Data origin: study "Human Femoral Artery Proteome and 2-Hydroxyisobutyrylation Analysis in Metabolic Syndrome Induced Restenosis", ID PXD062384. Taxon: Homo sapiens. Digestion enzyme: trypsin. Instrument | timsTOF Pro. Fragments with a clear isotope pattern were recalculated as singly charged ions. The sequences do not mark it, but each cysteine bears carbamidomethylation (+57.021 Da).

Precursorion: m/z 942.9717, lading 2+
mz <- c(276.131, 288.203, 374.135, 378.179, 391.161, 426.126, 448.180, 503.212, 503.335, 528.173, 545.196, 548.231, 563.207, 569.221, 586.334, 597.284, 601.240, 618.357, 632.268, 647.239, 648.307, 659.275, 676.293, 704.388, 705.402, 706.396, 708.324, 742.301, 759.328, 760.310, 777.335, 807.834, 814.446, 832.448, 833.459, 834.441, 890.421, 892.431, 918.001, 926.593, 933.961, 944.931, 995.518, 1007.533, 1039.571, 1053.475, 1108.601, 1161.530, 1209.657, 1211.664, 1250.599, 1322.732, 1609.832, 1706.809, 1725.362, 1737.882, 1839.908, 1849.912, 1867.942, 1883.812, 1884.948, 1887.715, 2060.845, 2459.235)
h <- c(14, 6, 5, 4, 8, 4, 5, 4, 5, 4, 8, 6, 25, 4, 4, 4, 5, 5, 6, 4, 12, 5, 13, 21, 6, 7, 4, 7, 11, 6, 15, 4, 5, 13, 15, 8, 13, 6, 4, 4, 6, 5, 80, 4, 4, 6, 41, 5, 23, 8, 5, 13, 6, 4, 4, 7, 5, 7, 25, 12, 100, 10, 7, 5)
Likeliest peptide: FQDGDLTLYQSN(+0.98)TILR
Confidence: 90%
Chemical formula: C83H129N21O29
Calculated mass: 1883.9265 Da
Explained intensity: 51%
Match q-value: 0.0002
Organism: Homo sapiens
Measured neutral mass: 1883.929 Da
Order taken from the database: S11-I14, L15-R16
Annotated peaks:
288.203  y2
704.388  y6
832.448  y7
995.518  y8
1108.601  y9
1209.657  y10
1322.732  y11
1609.832  y14
1737.882  y15
276.131  b2
391.161  b3
448.180  b4
563.207  b5
676.293  b6
777.335  b7
890.421  b8
1053.475  b9
814.446  y7-H2O
374.135  b3-NH3
545.196  b5-H2O
659.275  b6-NH3
759.328  b7-H2O
760.310  b7-NH3
933.961  parent-H2O²⁺